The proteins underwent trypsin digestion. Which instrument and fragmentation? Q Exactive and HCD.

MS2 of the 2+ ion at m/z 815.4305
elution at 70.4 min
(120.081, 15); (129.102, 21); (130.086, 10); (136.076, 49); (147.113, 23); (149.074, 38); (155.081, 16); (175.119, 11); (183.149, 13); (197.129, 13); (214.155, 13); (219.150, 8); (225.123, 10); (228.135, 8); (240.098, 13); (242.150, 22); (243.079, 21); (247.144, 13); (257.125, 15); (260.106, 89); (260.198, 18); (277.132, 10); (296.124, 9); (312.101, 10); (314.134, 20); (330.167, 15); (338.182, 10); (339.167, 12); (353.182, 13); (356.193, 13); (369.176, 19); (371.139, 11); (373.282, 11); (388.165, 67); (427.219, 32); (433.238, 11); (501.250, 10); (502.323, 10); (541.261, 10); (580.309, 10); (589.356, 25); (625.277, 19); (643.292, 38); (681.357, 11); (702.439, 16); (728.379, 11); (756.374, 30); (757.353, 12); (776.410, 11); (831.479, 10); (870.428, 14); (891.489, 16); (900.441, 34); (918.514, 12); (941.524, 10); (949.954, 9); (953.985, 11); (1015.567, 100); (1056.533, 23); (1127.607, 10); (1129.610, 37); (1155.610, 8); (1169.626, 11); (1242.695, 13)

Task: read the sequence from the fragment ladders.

The precursor at m/z 815.4305 with charge 2+ has a neutral mass of 1628.846 Da.

The y ions, taken from the C-terminus, build up from water plus a proton (19.018):
y1 147.113: +128.095 = K
y2 260.198: +113.085 = L/I
y3 373.282: +113.084 = L/I
y4 502.323: +129.041 = E
y5 589.356: +87.033 = S
y6 702.439: +113.083 = L/I
y7 831.479: +129.040 = E
y8 918.514: +87.035 = S
y9 1015.567: +97.053 = P
y10 1129.610: +114.043 = N
y11 1242.695: +113.085 = L/I
Spacing between the final y ion and MH+: 387.16 = residues not identified by this step

b ladder, starting at 1.007 for a proton, read from the N-terminus:
b2 260.106: +259.099 = a gap that could be C(+57.02) + V, or M + Q
b3 388.165: +128.059 = Q
b4 501.250: +113.085 = L/I

That gives [259.099 Da]QLNPSELSELLK; these steps do not settle the rest. L stands for leucine or isoleucine, which have the same mass.

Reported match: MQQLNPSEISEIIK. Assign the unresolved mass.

Gap 259.099 -> MQ (259.099)
Calculated mass 1628.844 Da; observed 1628.846 Da.

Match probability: 99%
Peak assignments: y1 at 147.113, y2 at 260.198, y3 at 373.282, y4 at 502.323, y5 at 589.356, y6 at 702.439, y7 at 831.479, y8 at 918.514, y9 at 1015.567, y10 at 1129.610, y11 at 1242.695, b2 at 260.106, b3 at 388.165, b4 at 501.250, y1-H2O at 129.102, y1-NH3 at 130.086, b2-NH3 at 243.079, b3-NH3 at 371.139, int. PSE-H2O at 296.124, int. PSE at 314.134, int. SEI at 330.167, int. QLN at 356.193, int. PSEI at 427.219, int. PSEISE at 643.292